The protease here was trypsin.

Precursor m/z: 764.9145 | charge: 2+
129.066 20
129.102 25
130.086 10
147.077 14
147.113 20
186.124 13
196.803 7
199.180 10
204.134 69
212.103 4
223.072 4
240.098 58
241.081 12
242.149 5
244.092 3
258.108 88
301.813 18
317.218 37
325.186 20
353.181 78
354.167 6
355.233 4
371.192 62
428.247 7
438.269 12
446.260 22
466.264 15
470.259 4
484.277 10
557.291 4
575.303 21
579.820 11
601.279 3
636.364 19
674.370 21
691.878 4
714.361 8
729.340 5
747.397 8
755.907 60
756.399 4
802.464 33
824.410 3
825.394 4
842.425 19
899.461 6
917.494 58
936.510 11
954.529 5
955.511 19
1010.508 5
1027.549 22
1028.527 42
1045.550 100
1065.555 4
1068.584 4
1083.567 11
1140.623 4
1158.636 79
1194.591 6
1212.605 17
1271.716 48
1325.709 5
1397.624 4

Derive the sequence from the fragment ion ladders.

Precursor neutral mass is 1527.814 Da (m/z 764.9145, charge state 2+).

y ladder, starting at 19.018 for water plus a proton, read from the C-terminus:
y1 147.113: +128.095 = K
y2 204.134: +57.021 = G
y3 317.218: +113.084 = L/I
y4 446.260: +129.042 = E
y5 575.303: +129.043 = E
y6 674.370: +99.067 = V
y7 802.464: +128.094 = K
y8 917.494: +115.030 = D
y9 1045.550: +128.056 = Q
y10 1158.636: +113.086 = L/I
y11 1271.716: +113.080 = L/I
Taking the last y ion from MH+ leaves 257.11 = possibly A + W, or E + Q (order not shown)

Here is the b series, read from the N-terminus and starting from a proton (1.007):
b2 258.108: +257.101 = possibly A + W, or C(+57.02) + P, or E + Q (order not shown)
b3 371.192: +113.084 = L/I
b4 484.277: +113.085 = L/I
b? 954.529: +470.252 = unidentified residues
b? 1083.567: +129.038 = E
b? 1212.605: +129.038 = E
End of the b ladder to MH+ - H2O: 298.21 = unidentified residues

Reading, N- to C-terminus: [257.101 Da]LLQDKVEELGK (unresolved stretches are given as masses). L is written for L/I.

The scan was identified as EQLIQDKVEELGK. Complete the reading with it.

EQ weighs 257.101, for the gap of 257.101.
Its calculated mass is 1527.814 Da, and the precursor gives 1527.814.

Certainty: 0.99
Marked peaks:
- y1+, 147.113
- y2+, 204.134
- y3+, 317.218
- y4+, 446.260
- y5+, 575.303
- y6+, 674.370
- y7+, 802.464
- y8+, 917.494
- y9+, 1045.550
- y10+, 1158.636
- y10++, 579.820
- y11+, 1271.716
- y11++, 636.364
- b2+, 258.108
- b3+, 371.192
- b4+, 484.277
- b8+, 954.529
- b9+, 1083.567
- b10+, 1212.605
- y1-H2O+, 129.102
- y1-NH3+, 130.086
- y2-H2O+, 186.124
- y4-H2O+, 428.247
- y5-H2O+, 557.291
- y9-H2O+, 1027.549
- y9-NH3+, 1028.527
- y10-H2O+, 1140.623
- y12-NH3++, 691.878
- b2-H2O+, 240.098
- b2-NH3+, 241.081
- b3-H2O+, 353.181
- b3-NH3+, 354.167
- b4-H2O+, 466.264
- b8-H2O+, 936.510
- b9-H2O+, 1065.555
- b10-H2O+, 1194.591
- p-H2O++, 755.907
- p-NH3++, 756.399
- int(QL), 242.149
- int(QD), 244.092
- int(QLI), 355.233
- int(LIQD), 470.259